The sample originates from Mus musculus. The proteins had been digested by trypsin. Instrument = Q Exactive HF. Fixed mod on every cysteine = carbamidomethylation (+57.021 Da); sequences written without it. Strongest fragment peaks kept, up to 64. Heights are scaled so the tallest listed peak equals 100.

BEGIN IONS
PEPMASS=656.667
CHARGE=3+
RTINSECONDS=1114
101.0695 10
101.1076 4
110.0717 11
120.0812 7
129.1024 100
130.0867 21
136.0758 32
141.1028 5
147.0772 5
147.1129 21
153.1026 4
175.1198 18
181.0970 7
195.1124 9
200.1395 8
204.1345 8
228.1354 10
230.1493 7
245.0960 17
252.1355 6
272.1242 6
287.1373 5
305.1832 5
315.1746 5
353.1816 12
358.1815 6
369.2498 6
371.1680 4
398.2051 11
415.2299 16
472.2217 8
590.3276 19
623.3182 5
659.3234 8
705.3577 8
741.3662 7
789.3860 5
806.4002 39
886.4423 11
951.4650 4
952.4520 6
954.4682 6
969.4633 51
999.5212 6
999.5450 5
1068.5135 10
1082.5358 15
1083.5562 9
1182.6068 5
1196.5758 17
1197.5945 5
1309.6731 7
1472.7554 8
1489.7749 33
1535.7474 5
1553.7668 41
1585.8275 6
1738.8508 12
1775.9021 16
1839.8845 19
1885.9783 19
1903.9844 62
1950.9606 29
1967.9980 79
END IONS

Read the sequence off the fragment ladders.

A precursor at m/z 656.667 with charge 3+ means a neutral mass of 1966.979 Da.

We read the y series from the C-terminus, starting from water plus a proton (19.018):
y1 147.1129: +128.0951 = K
y2 204.1345: +57.0216 = G
y3 305.1832: +101.0487 = T
y5 590.3276: +285.1444 = a gap that may be E + R, or V + W (this step gives no order)
y6 705.3577: +115.0301 = D
y7 806.4002: +101.0425 = T
y8 969.4633: +163.0631 = Y
y9 1082.5358: +113.0725 = L/I
y10 1196.5758: +114.0400 = N
y11 1309.6731: +113.0973 = L/I
y13 1553.7668: +244.0937 = a gap that may be M(+15.99) + P (this step gives no order)
y15 1738.8508: +185.0840 = a gap that may be A + N, or G + Q (this step gives no order)
y16 1839.8845: +101.0337 = T
From the end of the y ladder to the whole peptide (MH+): 128.10 = K

b ladder (N-terminus first), start = proton (1.007):
b2 230.1493: +229.1420 = a gap that may be K + T (this step gives no order)
b4 415.2299: +185.0806 = a gap that may be A + N, or G + Q (this step gives no order)
b6 659.3234: +244.0935 = a gap that may be M(+15.99) + P (this step gives no order)
b8 886.4423: +227.1189 = a gap that may be A + R, or L/I + N, or Q + V (this step gives no order)
b9 999.5212: +113.0789 = L/I

Sequence with mass gaps: KT(185.0806 Da)(244.0935 Da)LNLYTD(285.1444 Da)TGK. Leu and Ile weigh the same, so both are written L.

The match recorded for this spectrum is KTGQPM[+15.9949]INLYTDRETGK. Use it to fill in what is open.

185.0806 Da is GQ, whose residues add up to 185.080.
244.0935 Da is PM[+15.9949], whose residues add up to 244.088.
285.1444 Da is RE, whose residues add up to 285.144.
Whole peptide: calculated 1966.978 Da, measured 1966.979.

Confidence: confident, 99%
Annotated peaks:
imm(Q)	101.07
a(1)	101.11
y(1)-18	129.10
y(1)-17	130.09
imm(Y)	136.08
y(1)	147.11
internal-IN-28	200.14
y(2)	204.13
internal-IN	228.14
b(2)	230.15
internal-PM[+15.9949]	245.10
internal-TGQ	287.14
y(3)	305.18
y(6)(2+)	353.18
internal-PM[+15.9949]I	358.18
b(4)-17	398.21
b(4)	415.23
internal-PM[+15.9949]IN	472.22
y(5)	590.33
b(11)-18(2+)	623.32
b(6)	659.32
y(6)	705.36
y(7)-17	789.39
y(7)	806.40
b(8)	886.44
y(8)-18	951.47
y(8)-17	952.45
y(8)	969.46
b(9)	999.52
y(9)	1082.54
y(10)	1196.58
y(11)	1309.67
y(13)-18	1535.75
y(13)	1553.77
y(15)	1738.85
y(16)-64	1775.90
y(16)	1839.88
precursor	1968.00